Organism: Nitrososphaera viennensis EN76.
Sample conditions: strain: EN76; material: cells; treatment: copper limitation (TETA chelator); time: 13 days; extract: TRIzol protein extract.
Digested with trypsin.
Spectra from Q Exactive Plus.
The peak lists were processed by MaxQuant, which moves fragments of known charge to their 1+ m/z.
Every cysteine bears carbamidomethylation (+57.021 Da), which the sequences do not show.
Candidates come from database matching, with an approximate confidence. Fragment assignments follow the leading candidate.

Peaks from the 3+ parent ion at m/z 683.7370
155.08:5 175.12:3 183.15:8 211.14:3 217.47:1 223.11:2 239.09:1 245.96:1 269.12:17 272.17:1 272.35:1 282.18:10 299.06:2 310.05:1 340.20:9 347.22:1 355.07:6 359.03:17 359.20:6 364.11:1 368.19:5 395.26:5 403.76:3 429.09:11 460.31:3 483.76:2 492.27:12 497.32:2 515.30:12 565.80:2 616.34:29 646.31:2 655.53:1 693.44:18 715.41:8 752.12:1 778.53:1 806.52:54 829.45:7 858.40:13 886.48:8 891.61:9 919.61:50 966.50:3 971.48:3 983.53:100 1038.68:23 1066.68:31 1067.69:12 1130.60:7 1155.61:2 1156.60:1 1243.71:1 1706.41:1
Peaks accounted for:
mz,ion
175.12,y1
272.17,y2
359.20,y3
515.30,y5
616.34,y6
715.41,y7
829.45,y8
886.48,y9
983.53,y10
492.27,y10(2+)
1130.60,y11
565.80,y11(2+)
497.32,b5
693.44,b7
347.22,b7(2+)
806.52,b8
403.76,b8(2+)
919.61,b9
460.31,b9(2+)
1066.68,b10
966.50,y10-NH3
483.76,y10-NH3(2+)
778.53,a8
891.61,a9
1038.68,a10
155.08,int(PG)
183.15,int(IP-CO)
211.14,int(IP)
269.12,int(PGN)
368.19,int(PGNV)
Match: GAVRIPVILFPGNVTGVSPR (very strong)
Molecular formula: C94H157N27O24 | Theoretical neutral mass: 2048.1895 Da | Explained intensity: 80% | Taxon: Nitrososphaera viennensis